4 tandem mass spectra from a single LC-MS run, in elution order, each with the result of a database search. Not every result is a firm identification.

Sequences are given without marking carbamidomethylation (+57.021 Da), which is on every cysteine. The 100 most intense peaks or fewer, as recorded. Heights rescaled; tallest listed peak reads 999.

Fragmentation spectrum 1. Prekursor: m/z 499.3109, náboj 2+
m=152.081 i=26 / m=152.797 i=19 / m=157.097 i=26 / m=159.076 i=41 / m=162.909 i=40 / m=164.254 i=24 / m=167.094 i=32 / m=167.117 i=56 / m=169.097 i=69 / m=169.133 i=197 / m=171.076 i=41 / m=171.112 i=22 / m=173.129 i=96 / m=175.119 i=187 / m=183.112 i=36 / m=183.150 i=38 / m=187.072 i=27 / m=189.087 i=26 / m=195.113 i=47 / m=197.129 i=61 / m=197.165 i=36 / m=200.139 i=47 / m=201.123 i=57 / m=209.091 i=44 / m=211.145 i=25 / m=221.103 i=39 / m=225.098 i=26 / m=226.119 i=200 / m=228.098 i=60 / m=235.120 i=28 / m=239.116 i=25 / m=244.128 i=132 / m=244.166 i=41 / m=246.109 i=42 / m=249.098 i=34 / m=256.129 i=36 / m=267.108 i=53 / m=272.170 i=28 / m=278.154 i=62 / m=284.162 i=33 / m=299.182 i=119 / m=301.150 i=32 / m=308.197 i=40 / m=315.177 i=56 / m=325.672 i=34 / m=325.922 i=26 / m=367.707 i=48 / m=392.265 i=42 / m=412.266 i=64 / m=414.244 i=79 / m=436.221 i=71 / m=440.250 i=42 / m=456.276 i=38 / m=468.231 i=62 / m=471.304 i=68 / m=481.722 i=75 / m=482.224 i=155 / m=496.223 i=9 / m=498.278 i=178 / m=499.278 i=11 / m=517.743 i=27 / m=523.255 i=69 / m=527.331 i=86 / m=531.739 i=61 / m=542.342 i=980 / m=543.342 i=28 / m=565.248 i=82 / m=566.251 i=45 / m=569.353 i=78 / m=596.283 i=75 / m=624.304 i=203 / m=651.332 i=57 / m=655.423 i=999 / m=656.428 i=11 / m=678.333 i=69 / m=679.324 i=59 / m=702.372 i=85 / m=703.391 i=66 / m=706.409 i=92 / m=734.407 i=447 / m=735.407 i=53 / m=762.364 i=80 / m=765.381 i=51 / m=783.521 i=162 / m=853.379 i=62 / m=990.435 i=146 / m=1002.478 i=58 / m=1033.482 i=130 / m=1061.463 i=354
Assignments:
m/z 244.166: y2 +PK
m/z 471.304: y4 +AR
m/z 542.342: y5 +A
m/z 655.423: y6 +I
m/z 783.521: y7 +K
m/z 392.265: y7(2+)
m/z 299.182: internal AAR
m/z 412.266: internal IAAR
m/z 543.342: y5 M+1
m/z 656.428: y6 M+1
Ranking:
#1 VDKIAARPK - very strong
Precursor mass error: -0.8 ppm
Intensity explained: 31%
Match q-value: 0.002
Peptide ends: one end was not made by the enzyme
Residues whose order the peaks leave open: V1-D2, A6-R7, P8-K9

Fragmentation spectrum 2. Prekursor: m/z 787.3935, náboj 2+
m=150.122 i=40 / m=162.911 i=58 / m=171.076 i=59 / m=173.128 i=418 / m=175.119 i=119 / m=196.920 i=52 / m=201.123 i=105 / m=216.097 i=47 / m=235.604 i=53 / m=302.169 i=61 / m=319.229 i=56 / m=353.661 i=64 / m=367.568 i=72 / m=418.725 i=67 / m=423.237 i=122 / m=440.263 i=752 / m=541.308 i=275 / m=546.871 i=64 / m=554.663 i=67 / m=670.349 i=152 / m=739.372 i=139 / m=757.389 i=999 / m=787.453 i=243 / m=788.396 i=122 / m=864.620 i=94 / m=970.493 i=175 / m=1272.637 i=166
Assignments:
m/z 175.119: y1 +R
m/z 440.263: y4 +PPA
m/z 541.308: y5 +T
m/z 670.349: y6 +E
m/z 757.389: y7 +S
m/z 970.493: y9 +NV
m/z 201.123: b2 +SL
m/z 302.169: b3 +T
m/z 423.237: y4-NH3
m/z 739.372: y7-H2O
m/z 173.128: a2
m/z 216.097: internal SQ
Ranking:
#1 SLTSSQNVSETPPAR - very strong
Precursor mass error: -1.2 ppm
Intensity explained: 72%
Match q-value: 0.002
Peptide ends: one end was not made by the enzyme
Residues whose order the peaks leave open: S1-L2, S4-Q6, N7-V8, P12-A14

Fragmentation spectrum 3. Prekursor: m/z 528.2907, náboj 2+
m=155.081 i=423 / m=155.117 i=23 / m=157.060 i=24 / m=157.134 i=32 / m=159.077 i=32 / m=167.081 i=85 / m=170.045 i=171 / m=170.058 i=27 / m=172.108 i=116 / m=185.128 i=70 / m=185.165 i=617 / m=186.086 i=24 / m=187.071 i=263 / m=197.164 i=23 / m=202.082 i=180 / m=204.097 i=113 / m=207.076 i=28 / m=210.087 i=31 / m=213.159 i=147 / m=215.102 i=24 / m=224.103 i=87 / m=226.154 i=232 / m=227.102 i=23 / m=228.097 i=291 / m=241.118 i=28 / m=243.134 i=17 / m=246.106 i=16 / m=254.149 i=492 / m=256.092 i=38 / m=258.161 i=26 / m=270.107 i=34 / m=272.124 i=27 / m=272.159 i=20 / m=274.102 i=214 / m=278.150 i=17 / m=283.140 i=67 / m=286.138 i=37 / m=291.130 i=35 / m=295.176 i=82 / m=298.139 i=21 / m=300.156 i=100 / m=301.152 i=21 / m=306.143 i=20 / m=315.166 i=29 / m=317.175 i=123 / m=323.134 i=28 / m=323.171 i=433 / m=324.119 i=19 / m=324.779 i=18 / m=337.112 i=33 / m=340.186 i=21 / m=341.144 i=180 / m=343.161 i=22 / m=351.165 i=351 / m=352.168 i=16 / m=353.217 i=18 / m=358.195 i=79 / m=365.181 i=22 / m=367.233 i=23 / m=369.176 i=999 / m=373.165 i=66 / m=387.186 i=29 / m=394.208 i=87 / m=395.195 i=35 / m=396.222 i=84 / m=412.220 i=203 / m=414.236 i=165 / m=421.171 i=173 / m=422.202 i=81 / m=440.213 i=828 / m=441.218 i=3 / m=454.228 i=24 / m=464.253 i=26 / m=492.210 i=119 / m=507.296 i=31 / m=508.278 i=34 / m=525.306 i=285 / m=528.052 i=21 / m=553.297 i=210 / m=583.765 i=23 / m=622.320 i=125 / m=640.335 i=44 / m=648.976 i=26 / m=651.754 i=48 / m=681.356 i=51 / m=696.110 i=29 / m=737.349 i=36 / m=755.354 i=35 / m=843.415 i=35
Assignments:
m/z 204.097: y2 +NA
m/z 291.130: y3 +S
m/z 843.415: y9
m/z 213.159: b2 +VL
m/z 367.233: b4 +PG
m/z 186.086: y2-H2O
m/z 187.071: y2-NH3
m/z 274.102: y3-NH3
m/z 387.186: y4-NH3
m/z 185.165: a2
Ranking:
#1 VLPGVDALSNA - weak

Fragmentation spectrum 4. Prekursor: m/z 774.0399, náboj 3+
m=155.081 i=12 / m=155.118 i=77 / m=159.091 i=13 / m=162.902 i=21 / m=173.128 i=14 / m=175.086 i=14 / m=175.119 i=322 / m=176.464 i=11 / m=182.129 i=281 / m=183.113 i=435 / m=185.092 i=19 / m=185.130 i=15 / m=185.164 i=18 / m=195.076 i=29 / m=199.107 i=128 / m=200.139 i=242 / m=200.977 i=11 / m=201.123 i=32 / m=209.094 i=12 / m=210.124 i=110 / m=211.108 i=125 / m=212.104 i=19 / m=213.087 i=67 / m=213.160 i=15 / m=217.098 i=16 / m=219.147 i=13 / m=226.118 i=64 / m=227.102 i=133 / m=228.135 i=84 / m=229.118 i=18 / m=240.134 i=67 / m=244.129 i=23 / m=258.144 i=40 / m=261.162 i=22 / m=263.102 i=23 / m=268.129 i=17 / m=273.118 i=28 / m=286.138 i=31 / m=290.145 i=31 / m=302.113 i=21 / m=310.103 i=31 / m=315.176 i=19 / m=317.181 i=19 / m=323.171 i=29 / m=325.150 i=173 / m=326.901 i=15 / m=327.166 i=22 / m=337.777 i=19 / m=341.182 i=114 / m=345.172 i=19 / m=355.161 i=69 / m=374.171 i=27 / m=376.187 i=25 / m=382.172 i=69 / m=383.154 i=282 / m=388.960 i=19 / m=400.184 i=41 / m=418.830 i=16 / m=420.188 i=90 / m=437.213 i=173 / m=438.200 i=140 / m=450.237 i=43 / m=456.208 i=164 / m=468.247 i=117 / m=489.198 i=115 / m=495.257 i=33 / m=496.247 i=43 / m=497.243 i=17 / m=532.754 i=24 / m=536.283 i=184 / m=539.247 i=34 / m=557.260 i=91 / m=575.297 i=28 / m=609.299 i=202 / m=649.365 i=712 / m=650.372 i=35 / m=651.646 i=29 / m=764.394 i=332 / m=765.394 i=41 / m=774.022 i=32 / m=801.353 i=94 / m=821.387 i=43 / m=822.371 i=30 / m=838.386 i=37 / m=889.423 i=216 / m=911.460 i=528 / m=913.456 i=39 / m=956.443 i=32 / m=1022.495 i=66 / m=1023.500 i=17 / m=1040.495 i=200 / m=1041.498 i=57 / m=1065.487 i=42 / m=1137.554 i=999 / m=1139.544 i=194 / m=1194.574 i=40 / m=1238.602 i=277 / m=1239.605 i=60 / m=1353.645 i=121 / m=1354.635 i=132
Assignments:
m/z 175.119: y1 +R
m/z 290.145: y2 +D
m/z 437.213: y3 +F
m/z 536.283: y4 +V
m/z 649.365: y5 +L
m/z 764.394: y6 +D
m/z 911.460: y7 +F
m/z 1040.495: y8 +E
m/z 1137.554: y9 +P
m/z 1238.602: y10 +T
m/z 228.135: b2 +QV
m/z 400.184: b4 +N[+0.9840]G
m/z 273.118: y2-NH3
m/z 420.188: y3-NH3
m/z 1022.495: y8-H2O
m/z 210.124: b2-H2O
m/z 211.108: b2-NH3
m/z 325.150: b3-H2O
m/z 382.172: b4-H2O
m/z 383.154: b4-NH3
m/z 495.257: b5-H2O
m/z 609.299: b6-H2O
m/z 821.387: b8-H2O
m/z 1065.487: b10-NH3
m/z 532.754: b10-H2O(2+)
m/z 200.139: a2
m/z 185.092: internal PD-CO
m/z 185.164: internal LV-CO
m/z 199.107: internal TP
m/z 201.123: internal DL-CO
m/z 209.094: internal PE-H2O
m/z 212.104: internal NP
m/z 213.087: internal PD
m/z 213.160: internal LV
m/z 227.102: internal PE
m/z 229.118: internal DL
m/z 244.129: internal DK
m/z 263.102: internal FD
m/z 286.138: internal N[+0.9840]GI
m/z 341.182: internal PDK
m/z 374.171: internal PEF
m/z 376.187: internal FDL
m/z 456.208: internal PDKD
m/z 489.198: internal PEFD
m/z 557.260: internal PDKDT
m/z 650.372: y5 M+1
m/z 765.394: y6 M+1
m/z 1023.500: y8-H2O M+1
m/z 1041.498: y8 M+1
m/z 1239.605: y10 M+1
Ranking:
#1 QVN[+0.9840]GINPDKDTPEFDLVFDR - strong
Precursor mass error: -1.7 ppm
Intensity explained: 70%
Residues whose order the peaks leave open: Q1-V2, N3-G4, I5-D10

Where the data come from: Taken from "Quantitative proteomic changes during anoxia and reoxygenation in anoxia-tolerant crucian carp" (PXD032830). Sample details: organism: Carassius carassius. The proteins had been digested by trypsin. Instrument of acquisition: Q Exactive.